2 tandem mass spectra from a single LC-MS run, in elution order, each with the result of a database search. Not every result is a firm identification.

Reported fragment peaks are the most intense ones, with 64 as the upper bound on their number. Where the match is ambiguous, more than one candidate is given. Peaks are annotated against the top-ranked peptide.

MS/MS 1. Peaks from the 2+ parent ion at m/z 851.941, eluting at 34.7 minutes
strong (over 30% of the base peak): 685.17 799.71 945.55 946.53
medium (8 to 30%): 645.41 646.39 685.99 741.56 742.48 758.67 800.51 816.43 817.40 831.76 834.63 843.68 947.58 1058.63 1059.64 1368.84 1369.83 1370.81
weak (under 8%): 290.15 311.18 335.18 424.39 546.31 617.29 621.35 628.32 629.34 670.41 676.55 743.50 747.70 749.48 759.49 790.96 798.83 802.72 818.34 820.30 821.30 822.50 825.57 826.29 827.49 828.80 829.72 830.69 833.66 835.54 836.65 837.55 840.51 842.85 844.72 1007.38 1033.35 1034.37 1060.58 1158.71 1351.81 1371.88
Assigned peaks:
621.35: y5
749.48: y6
945.55: y8
1058.63: y9
1368.84: y12
685.17: y12^2
335.18: b2
546.31: b4
645.41: b5
1351.81: y12-NH3
628.32: b5-NH3
741.56: b6-NH3
837.55: b7-H2O
617.29: a5
827.49: a7
646.39: b5 isotope
946.53: y8 isotope
Candidate peptides: {"(cam)-YNPNVLPVQC(cam)TGKR": "fair"}

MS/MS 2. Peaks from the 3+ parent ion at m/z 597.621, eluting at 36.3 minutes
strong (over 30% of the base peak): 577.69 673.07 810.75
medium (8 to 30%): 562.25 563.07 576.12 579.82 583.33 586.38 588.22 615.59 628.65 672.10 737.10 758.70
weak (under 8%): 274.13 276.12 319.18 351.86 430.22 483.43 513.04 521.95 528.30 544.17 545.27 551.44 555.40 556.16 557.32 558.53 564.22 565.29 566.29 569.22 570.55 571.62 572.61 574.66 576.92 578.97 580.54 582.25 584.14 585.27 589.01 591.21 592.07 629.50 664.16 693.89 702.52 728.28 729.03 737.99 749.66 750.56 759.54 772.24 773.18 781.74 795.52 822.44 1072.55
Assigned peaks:
551.44: y9^2
579.82: y10^2
615.59: y11^2
673.07: y12^2
737.10: y13^2
810.75: y14^2
319.18: b2
562.25: b4
758.70: b13^2
430.22: b3-NH3
Candidate peptides: {"(carb)-QFQDAGHFDAENIKK": "good"}
Formula: C78H115N23O26
Intensity explained: 44%
Cleavages seen: 7 of 14

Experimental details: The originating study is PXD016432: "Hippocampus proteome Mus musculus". Sample from Mus musculus. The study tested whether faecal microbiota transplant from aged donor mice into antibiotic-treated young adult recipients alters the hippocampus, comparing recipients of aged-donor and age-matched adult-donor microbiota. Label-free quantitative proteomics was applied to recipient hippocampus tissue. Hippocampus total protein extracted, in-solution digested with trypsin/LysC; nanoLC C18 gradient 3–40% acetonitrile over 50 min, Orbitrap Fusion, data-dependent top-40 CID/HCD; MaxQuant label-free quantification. Digestion of the proteins employed trypsin. Instrument: Orbitrap Fusion ETD (fragmentation by CID). Fragments were measured at unit resolution, so match them within 0.5 m/z.